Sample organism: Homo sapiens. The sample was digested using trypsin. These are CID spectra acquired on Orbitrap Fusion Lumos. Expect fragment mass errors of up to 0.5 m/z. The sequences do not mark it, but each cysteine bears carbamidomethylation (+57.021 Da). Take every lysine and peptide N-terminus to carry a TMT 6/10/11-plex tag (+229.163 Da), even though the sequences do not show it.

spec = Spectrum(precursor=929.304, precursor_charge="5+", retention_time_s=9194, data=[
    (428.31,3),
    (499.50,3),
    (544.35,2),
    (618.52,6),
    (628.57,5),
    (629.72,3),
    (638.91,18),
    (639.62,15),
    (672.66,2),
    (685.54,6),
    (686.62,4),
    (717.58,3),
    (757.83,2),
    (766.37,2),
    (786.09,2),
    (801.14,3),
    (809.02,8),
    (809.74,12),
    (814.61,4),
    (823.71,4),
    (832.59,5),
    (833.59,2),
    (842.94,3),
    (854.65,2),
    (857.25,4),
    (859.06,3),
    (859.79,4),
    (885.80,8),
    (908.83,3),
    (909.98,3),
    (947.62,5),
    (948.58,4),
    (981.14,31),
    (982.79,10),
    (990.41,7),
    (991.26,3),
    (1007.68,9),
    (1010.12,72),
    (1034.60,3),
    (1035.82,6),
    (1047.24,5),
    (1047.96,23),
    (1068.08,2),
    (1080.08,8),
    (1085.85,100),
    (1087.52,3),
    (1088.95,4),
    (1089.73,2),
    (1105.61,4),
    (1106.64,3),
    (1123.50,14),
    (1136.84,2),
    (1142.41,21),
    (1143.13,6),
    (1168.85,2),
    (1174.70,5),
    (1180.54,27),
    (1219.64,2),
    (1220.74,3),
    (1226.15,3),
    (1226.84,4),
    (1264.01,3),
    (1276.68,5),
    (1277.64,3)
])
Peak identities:
mz,ion
428.31,b2
499.50,b3
618.52,y3
628.57,b4
638.91,b11^2
685.54,b5
717.58,y4
809.02,b14^2
814.61,b6-H2O
832.59,b6
833.59,b6 13C
854.65,y5
947.62,b7
948.58,b7 13C
1034.60,b8
1105.61,b9
1106.64,b9 13C
1142.41,y26^3
1219.64,b10
1276.68,b11
1277.64,b11 13C
Top candidate: VVAEGFDSANGINISPDDKYIYVADILAHEIHVLEK
Match confidence: almost certain
Runners-up: none close
Modifications: only the fixed ones | Formula: C203[13C]12H336N47[15N]3O63 | Intensity explained: 21% | Cleavages seen: 14 of 35 | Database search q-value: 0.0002 | Source protein: Serum paraoxonase/arylesterase 2 (PON2, Q15165) | Residues: 214-249 | Order not shown by the fragments: V1-V2, I12-I14, S15-I31, L34-K36